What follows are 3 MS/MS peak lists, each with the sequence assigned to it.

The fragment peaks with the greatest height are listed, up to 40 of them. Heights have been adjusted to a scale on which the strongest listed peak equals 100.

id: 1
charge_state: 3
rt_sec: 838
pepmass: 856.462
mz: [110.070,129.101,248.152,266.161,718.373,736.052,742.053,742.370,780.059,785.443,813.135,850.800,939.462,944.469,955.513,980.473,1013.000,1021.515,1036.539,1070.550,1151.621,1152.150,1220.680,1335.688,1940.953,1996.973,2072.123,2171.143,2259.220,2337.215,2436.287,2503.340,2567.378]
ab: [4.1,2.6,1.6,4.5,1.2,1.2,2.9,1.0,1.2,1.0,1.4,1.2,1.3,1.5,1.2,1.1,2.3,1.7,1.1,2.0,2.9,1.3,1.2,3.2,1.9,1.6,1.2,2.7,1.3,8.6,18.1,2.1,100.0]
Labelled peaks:
y(20)++ 1151.621
b(2) 266.161
b(10) 1220.680
b(11) 1335.688
b(16)++ 939.462
b(17)++ 1013.000
b(20) 2337.215
b(21) 2436.287
b(2)-H2O 248.152
precursor-NH3+++ 850.800
precursor 2567.378
immonium H 110.070
Best candidate: HKSEVAHRFKDLGEENFKALVL
Assignment confidence: 0.90

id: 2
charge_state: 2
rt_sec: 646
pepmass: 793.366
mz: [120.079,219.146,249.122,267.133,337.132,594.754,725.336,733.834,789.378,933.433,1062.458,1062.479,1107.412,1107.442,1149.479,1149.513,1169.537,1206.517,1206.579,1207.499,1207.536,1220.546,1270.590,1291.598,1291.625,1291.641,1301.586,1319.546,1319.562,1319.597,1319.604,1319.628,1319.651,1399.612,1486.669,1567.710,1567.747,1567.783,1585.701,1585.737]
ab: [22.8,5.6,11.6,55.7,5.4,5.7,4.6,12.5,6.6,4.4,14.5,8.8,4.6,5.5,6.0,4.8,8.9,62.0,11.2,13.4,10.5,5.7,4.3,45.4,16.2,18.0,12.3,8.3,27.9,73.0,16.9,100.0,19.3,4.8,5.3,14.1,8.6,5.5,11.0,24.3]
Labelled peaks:
y(2) 267.133
y(11) 1169.537
y(12) 1270.590
y(13) 1399.612
y(14) 1486.669
b(7) 789.378
b(9) 933.433
b(10) 1062.479
b(11) 1149.513
b(12) 1206.517
b(13) 1319.604
b(14)++ 733.834
y(2)-H2O 249.122
b(12)-H2O++ 594.754
b(13)-H2O 1301.586
b(14)-NH3++ 725.336
precursor 1585.737
immonium F 120.079
Best candidate: VSETESRGSESGIFT
Assignment confidence: 0.99

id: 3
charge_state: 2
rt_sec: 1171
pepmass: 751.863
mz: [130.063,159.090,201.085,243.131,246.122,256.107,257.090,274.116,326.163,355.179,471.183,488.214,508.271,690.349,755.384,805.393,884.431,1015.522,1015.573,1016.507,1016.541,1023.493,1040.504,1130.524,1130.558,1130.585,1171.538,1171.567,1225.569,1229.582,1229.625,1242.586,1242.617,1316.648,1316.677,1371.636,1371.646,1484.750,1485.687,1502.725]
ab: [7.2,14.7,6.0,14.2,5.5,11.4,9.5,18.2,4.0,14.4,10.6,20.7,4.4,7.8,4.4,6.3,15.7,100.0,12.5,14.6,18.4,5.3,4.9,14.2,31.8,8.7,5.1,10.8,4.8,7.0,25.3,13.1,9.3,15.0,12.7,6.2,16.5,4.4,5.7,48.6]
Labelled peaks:
y(6) 690.349
y(7) 805.393
y(9) 1015.522
y(9)++ 508.271
y(10) 1130.558
y(11) 1229.625
y(12) 1316.648
b(2) 274.116
b(4) 488.214
b(9) 1040.504
b(10) 1171.567
b(11) 1242.586
b(12) 1371.636
y(2)-H2O 243.131
b(2)-H2O 256.107
b(3)-H2O 355.179
b(9)-NH3 1023.493
b(11)-NH3 1225.569
a(2) 246.122
precursor 1502.725
int AE 201.085
immonium W 159.090
Best candidate: WSVDPLDRAMAEL
Assignment confidence: 0.99

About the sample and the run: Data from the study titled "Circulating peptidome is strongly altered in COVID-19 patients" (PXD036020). Organism of origin: Homo sapiens. Plasma peptides enriched on QAE Sephadex A-25 anion exchange resin, eluted with 0.5% formic acid, heat-desorbed at 60 °C, C18 SPE desalted; reversed-phase C18 LC-MS/MS in positive ion mode. Conditions of this sample: material: citrate plasma; extract: peptides (anion exchange enrichment, C18 SPE); clinical group: SARS-CoV-2 negative control. No protease was used to prepare these peptides. The experiment used Q Exactive Plus as its mass spectrometer.